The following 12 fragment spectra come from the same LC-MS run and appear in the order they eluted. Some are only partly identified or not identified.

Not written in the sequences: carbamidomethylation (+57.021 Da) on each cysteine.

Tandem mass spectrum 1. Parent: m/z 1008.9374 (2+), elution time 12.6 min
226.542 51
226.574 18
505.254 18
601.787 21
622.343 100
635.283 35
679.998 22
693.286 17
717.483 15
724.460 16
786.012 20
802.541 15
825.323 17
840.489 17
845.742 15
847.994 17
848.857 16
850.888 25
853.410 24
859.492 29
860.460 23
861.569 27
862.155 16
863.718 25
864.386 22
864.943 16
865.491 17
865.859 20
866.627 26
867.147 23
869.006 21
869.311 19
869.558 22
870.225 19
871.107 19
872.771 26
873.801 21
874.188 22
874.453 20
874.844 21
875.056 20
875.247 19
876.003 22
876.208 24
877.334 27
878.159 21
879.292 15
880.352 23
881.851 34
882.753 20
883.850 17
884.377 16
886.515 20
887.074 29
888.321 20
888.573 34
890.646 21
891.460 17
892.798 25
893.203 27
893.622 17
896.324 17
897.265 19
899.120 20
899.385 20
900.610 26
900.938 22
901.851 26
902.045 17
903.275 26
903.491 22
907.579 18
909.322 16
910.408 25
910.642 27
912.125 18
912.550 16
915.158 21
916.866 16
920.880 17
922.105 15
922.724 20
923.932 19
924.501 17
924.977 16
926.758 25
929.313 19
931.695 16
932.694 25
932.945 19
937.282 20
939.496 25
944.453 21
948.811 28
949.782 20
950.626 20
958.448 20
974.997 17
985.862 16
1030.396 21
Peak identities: -
Best match: none found

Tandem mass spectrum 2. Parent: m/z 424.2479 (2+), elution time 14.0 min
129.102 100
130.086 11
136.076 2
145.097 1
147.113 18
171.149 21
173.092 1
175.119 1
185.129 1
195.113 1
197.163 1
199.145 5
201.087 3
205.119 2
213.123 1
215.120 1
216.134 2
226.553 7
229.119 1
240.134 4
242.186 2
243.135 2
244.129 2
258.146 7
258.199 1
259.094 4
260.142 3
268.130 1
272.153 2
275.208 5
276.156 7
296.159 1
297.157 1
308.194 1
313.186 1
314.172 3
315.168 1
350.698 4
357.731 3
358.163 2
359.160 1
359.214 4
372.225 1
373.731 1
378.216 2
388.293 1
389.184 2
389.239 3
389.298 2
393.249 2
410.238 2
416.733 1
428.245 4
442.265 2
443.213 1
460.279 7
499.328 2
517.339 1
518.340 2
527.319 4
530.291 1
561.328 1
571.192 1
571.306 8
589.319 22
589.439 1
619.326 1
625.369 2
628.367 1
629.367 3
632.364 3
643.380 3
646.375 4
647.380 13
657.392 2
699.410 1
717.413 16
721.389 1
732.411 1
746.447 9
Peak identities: -
Best match: unidentified

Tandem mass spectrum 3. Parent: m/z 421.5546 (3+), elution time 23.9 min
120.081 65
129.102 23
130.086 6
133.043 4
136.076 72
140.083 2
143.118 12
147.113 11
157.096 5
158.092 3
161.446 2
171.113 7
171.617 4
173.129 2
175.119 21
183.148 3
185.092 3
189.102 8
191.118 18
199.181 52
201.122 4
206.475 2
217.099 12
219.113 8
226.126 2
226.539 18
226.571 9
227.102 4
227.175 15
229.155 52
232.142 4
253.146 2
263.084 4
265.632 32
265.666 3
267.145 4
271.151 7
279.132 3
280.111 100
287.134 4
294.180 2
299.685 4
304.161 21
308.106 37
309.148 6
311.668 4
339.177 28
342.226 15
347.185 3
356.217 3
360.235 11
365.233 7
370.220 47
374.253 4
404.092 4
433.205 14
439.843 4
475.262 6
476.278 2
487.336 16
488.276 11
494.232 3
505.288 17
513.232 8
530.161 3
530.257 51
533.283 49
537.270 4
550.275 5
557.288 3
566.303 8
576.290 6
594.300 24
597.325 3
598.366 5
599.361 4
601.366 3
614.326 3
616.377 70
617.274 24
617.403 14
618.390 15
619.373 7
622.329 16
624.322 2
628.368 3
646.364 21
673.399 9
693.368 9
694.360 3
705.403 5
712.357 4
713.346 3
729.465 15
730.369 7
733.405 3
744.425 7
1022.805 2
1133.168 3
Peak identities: -
Best match: no reliable match

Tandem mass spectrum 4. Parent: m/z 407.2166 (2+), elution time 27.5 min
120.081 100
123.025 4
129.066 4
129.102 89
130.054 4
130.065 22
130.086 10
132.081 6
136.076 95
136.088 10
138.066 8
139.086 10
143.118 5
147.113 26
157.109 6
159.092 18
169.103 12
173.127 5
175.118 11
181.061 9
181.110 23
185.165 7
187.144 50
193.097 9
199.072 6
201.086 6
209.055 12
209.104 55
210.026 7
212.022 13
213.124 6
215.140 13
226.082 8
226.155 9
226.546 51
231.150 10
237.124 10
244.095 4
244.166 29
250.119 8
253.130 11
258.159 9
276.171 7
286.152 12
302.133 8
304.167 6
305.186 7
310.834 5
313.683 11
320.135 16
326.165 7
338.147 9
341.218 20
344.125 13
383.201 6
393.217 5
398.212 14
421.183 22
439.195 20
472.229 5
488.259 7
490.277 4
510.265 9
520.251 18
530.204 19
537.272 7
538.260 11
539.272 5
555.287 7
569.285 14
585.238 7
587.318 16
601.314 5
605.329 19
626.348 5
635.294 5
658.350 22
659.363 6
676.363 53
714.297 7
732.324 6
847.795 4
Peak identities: -
Best match: no reliable match

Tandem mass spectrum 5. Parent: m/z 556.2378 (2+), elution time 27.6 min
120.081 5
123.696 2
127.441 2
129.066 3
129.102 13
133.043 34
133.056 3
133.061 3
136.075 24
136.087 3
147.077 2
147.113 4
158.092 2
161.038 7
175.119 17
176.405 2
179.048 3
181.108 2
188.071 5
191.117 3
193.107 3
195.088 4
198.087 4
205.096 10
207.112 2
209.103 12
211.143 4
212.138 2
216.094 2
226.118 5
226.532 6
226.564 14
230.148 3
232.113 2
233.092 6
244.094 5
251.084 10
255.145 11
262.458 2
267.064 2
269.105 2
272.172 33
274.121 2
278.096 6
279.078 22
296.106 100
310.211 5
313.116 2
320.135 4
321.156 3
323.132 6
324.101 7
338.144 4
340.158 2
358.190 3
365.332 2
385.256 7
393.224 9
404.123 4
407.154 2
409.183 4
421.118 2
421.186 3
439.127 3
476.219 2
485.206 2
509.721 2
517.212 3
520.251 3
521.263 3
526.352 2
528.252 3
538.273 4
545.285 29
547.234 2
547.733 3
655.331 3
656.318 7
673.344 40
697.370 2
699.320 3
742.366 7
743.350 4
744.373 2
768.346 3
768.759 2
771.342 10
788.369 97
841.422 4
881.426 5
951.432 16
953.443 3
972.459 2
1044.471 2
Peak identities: -
Best match: no confident match

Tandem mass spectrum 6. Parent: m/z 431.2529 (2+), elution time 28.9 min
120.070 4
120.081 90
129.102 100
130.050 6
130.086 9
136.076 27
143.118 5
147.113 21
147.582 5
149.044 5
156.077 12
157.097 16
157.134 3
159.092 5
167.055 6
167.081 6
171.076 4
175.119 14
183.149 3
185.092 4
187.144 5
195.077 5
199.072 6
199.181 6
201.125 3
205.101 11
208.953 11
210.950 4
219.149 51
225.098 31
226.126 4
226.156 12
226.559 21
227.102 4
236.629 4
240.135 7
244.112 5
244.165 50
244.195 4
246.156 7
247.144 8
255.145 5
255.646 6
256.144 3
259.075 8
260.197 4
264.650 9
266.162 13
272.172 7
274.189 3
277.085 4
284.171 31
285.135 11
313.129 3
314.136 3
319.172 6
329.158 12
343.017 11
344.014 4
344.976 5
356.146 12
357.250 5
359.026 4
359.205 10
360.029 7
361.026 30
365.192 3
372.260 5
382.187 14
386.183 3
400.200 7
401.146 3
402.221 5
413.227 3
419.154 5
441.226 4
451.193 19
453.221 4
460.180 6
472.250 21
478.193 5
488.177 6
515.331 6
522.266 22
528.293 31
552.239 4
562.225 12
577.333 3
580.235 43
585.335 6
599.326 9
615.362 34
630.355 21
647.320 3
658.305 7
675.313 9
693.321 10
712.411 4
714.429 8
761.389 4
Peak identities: 147.113 y(1) +K | 244.165 y(2) +P | 372.260 y(3) +K | 615.362 y(5) +GW | 714.429 y(6) +V | 247.144 b(2) +FV | 129.102 y(1)-H2O | 130.086 y(1)-NH3 | 226.156 y(2)-H2O | 219.149 a(2) | 120.081 F immonium | 159.092 W immonium
Best match: FVGWKPK, 60%
Probable second peptide in the scan: HSPEELAPFHK (3+, m/z 431.22): 225.098 b(2) | 284.171 y(2) | 451.193 b(4) | 528.293 y(4) | 580.235 b(5) | 599.326 y(5) | 693.321 b(6) | 712.411 y(6)

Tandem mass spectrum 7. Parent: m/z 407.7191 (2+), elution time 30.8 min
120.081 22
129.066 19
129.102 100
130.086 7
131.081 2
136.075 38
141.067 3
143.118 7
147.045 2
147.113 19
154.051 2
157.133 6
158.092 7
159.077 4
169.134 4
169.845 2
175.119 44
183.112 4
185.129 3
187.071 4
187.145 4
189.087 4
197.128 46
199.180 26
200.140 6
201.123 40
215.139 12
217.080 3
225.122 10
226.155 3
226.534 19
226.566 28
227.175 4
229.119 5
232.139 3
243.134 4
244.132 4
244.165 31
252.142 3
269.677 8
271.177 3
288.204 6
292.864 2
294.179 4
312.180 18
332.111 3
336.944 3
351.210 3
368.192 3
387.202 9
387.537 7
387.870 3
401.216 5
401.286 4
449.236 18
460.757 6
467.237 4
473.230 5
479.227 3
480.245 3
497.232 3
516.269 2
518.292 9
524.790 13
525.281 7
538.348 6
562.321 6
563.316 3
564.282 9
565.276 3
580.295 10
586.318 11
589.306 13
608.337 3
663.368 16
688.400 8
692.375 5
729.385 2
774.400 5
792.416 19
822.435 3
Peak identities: 147.113 y(1) +K | 244.165 y(2) +P | 473.230 y(4) +ND | 586.318 y(5) +I | 229.119 b(2) +DL | 129.102 y(1)-H2O | 130.086 y(1)-NH3 | 226.155 y(2)-H2O | 201.123 a(2)
Best match: DLINDPK, 30%

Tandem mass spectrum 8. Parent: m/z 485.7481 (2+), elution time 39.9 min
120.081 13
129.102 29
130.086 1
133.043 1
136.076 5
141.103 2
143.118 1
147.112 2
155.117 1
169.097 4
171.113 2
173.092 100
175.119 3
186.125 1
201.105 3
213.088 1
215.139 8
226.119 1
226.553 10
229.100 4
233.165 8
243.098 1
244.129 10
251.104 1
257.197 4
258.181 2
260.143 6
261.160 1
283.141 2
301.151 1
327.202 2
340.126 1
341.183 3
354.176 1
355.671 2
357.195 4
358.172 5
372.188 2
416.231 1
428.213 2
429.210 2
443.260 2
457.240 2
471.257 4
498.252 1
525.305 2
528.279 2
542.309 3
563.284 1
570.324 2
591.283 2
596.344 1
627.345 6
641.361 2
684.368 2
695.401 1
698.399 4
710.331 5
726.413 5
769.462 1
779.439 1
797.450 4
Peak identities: -
Best match: unidentified

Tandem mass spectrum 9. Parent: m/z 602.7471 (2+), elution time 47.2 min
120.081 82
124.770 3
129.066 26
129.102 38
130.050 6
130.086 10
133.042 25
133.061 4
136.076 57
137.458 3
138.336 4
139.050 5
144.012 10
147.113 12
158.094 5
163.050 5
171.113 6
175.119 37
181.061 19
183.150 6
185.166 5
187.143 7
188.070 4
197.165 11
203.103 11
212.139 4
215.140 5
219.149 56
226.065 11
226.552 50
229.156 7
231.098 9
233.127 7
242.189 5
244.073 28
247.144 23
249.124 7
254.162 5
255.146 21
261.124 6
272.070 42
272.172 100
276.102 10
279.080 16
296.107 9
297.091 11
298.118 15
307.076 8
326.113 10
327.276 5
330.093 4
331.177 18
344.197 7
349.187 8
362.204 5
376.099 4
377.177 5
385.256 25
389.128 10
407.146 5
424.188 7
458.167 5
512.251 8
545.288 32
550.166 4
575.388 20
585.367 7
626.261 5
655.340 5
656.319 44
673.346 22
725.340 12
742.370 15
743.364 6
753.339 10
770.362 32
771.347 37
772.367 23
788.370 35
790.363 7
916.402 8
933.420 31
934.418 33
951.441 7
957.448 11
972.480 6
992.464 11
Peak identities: -
Best match: not identified

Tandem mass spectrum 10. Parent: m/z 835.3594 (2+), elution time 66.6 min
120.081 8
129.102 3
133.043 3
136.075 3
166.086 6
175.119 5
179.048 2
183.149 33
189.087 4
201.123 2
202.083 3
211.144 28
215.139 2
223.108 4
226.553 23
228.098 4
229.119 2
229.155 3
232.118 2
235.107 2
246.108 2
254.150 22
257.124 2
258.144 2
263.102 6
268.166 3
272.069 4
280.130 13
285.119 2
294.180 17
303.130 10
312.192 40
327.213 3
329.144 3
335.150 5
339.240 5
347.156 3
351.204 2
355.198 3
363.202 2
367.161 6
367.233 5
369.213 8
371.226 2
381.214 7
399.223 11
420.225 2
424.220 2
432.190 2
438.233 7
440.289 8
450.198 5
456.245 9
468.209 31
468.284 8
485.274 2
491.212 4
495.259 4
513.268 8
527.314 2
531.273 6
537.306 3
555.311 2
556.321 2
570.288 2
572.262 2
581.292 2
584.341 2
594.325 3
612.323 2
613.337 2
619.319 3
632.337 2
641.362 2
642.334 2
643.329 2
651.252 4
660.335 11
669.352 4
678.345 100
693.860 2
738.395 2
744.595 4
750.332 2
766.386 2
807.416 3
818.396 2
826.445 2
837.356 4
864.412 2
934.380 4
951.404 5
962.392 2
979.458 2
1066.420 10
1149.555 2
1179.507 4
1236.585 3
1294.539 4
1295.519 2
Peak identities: -
Best match: not identified

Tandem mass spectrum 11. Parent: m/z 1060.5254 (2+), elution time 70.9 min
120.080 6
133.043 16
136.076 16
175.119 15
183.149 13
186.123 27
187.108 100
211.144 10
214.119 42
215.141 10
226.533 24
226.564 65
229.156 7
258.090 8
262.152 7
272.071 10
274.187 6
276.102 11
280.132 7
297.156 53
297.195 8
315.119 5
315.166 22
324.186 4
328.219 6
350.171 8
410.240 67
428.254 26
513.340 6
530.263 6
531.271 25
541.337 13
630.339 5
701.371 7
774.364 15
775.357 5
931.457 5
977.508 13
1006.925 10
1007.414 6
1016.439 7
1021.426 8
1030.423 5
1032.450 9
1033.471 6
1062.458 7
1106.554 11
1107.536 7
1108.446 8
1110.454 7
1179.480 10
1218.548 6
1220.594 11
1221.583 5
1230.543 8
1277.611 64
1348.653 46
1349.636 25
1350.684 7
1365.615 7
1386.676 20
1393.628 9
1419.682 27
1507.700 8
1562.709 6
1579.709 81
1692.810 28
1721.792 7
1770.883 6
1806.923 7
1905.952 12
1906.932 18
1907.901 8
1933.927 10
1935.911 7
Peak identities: -
Best match: not identified

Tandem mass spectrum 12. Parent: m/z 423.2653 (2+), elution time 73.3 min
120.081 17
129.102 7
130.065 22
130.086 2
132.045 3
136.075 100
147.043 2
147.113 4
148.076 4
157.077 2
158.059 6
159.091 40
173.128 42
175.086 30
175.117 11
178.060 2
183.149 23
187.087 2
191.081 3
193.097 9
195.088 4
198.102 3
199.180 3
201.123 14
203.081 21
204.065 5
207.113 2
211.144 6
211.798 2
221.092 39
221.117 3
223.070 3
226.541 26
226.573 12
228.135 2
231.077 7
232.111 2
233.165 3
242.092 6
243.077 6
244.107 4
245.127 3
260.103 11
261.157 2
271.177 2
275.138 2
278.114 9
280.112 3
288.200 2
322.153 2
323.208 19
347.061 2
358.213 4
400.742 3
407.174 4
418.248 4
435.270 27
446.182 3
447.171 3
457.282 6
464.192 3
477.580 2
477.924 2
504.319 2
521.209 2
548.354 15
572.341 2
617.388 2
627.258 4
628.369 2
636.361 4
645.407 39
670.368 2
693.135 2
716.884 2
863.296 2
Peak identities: 175.117 y(1) +R | 288.200 y(2) +L | 435.270 y(3) +F | 548.354 y(4) +I | 645.407 y(5) +P | 323.208 y(5)²⁺ | 201.123 b(2) +SL | 271.177 y(2)-NH3 | 418.248 y(3)-NH3 | 173.128 a(2) | 358.213 int. PIF | 120.081 F immonium
Best match: SLPIFLR, 85%
Modifications: none; Intensity explained: 28%; Organism: Fervidobacterium pennivorans

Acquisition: Origin (species): Fervidobacterium pennivorans DSM 9078. Recorded for this sample: strain: DSM 9078; genome: CP003260. Proteins were proteolysed with trypsin. Data were collected on Orbitrap Exploris 480.